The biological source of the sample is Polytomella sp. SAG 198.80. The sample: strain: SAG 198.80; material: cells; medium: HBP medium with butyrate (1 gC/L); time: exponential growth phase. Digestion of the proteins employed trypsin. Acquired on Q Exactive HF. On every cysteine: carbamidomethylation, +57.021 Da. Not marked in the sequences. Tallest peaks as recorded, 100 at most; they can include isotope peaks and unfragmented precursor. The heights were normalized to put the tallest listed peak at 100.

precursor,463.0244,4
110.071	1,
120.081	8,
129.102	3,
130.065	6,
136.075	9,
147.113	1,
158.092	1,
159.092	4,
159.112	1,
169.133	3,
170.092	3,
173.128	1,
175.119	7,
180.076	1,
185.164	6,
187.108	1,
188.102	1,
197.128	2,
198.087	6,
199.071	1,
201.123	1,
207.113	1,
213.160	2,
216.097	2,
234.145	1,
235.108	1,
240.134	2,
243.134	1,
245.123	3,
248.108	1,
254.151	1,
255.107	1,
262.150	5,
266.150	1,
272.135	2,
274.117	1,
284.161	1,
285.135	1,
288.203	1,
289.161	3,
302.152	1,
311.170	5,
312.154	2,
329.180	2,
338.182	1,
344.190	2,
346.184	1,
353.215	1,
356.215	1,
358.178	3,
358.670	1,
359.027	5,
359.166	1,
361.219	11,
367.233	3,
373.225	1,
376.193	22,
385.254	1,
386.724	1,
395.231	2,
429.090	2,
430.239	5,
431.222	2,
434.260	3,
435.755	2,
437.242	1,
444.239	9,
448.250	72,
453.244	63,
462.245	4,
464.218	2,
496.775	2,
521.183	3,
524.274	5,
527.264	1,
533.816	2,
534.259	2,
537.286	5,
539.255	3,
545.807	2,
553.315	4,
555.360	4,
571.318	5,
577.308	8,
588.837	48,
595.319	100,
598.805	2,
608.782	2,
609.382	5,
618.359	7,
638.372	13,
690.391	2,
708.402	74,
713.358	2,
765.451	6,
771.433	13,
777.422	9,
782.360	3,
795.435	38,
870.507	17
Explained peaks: 147.113 = y1 | 234.145 = y2 | 434.260 = y4 | 571.318 = y5 | 771.433 = y7 | 870.507 = y8 | 435.755 = y8++ | 533.816 = y10++ | 356.215 = y10+++ | 129.102 = y1-H2O | 395.231 = b4-H2O | 524.274 = b5-H2O | 765.451 = b7-H2O | 110.071 = immonium H
Suggested sequence: EGLLEKLPVVSLHSISK
Chance of being right: 90%
Lower-ranked matches: none
Modifications: none; Calculated mass: 1848.0720 Da; Precursor error: -1.9 ppm; Bond coverage: 7 of 16; Stretches of unproven order: E1-L7, P8-V9, S11-L12, S14-I15